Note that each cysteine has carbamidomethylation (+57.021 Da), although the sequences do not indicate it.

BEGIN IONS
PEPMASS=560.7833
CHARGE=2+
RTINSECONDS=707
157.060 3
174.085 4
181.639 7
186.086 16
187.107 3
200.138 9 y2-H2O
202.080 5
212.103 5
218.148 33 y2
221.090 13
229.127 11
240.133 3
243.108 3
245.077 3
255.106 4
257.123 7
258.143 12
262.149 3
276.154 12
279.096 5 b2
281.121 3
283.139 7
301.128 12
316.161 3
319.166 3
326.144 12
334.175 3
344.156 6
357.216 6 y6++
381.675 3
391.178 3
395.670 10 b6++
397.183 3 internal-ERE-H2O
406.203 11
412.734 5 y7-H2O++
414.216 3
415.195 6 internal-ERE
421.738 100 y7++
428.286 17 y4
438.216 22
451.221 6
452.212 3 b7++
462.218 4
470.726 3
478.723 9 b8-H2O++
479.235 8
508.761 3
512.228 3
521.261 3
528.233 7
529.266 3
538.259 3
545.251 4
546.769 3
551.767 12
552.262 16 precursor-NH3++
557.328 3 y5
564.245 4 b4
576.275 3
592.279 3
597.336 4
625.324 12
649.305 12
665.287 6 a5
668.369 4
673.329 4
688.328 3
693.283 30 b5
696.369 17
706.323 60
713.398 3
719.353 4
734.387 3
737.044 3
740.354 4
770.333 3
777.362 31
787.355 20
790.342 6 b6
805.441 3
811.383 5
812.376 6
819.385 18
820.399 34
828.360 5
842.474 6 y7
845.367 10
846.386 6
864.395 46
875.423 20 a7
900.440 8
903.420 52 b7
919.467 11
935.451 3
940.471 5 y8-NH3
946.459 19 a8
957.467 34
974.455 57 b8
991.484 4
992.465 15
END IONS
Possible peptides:
- YDEREPLAK 99%
Formula: C49H77N13O17 | Mass error: -3.6 ppm | Matched intensity: 39% | Cleavages seen: 7 of 8 | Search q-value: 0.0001 | Species: Saccharomyces cerevisiae | Neutral mass: 1119.552 Da

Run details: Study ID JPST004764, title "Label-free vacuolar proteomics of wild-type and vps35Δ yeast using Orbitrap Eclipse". Taxonomy: Saccharomyces cerevisiae. Recorded for this sample: strain: BY4741; material: isolated vacuoles; genotype: vps35 deletion; time: stationary phase. The enzyme used for digestion was trypsin. Instrument: Orbitrap Eclipse (fragmentation by HCD).